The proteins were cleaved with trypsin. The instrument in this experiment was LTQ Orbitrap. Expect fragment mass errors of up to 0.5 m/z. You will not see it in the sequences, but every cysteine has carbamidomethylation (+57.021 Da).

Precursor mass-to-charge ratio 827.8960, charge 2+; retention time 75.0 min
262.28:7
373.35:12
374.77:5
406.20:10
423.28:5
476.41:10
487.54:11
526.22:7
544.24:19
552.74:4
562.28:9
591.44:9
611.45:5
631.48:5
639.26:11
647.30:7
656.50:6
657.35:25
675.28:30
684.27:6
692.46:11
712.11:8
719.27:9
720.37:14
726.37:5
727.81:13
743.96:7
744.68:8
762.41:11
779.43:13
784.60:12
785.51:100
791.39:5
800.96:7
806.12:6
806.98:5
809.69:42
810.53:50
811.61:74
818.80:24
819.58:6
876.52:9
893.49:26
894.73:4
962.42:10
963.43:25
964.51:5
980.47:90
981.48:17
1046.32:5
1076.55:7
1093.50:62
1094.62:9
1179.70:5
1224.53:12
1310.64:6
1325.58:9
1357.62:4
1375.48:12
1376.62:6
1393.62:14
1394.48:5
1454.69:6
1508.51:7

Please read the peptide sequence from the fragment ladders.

The neutral mass of the precursor (m/z 827.8960, 2+) is 1653.777 Da.

Start at 19.018 (water plus a proton) and follow the y series from the C-terminus:
y2 262.28: +243.26 = a gap consistent with D + K/Q, or E + N, or G + W, or R + S
y4 476.41: +214.13 = a gap consistent with D + V, or L/I + T
y5 591.44: +115.03 = D
y6 692.46: +101.02 = T
y7 779.43: +86.97 = S
y8 893.49: +114.06 = N
y9 980.47: +86.98 = S
y10 1093.50: +113.03 = L/I
y11 1224.53: +131.03 = M
y12 1325.58: +101.05 = T
y13 1454.69: +129.11 = E
From the last y ion to the whole peptide (MH+): 200.09 = a gap consistent with A + E, or L/I + S, or T + V

Starting from a proton (1.007), the b series reads from the N-terminus:
b? 562.28: +561.27 = unidentified residues
b? 762.41: +200.13 = a gap consistent with A + E, or L/I + S, or T + V
b? 876.52: +114.11 = N
b? 963.43: +86.91 = S
b? 1179.70: +216.27 = a gap consistent with D + T, or E + S
b? 1393.62: +213.92 = a gap consistent with D + V, or L/I + T
Remaining mass between the last b ion and MH+ - H2O: 243.15 = a gap consistent with D + K/Q, or E + N, or G + W, or R + S

Combined: (200.09 Da)ETMLSNSTD(213.92 Da)(243.26 Da). These steps give only the mass of each gap. Any L could be I.

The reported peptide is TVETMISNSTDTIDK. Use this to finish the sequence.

Gap 200.09 -> TV (200.116)
Gap 213.92 -> TI (214.132)
Gap 243.26 -> DK (243.122)
The whole peptide comes to 1653.777 Da, against 1653.777 measured.

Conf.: 99%
Peak assignments:
  980.47 y9
  1093.50 y10
  675.28 b6 or y6-17
  893.49 y8
  963.43 b9
  657.35 b6-18
  818.80 precursor-18^2
  544.24 b5-18
  981.48 y9 isotope
  1393.62 b13
  727.81 y13^2
  779.43 y7
  1224.53 y11
  762.41 b7
  692.46 y6
  476.41 y4
  962.42 y9-18
  562.28 b5
  876.52 b8
  591.44 y5
  1325.58 y12
  1094.62 y10 isotope
  262.28 y2
  1076.55 y10-17
  647.30 a6
  1454.69 y13
  1179.70 b11
  1394.48 b13 isotope
  964.51 b9 isotope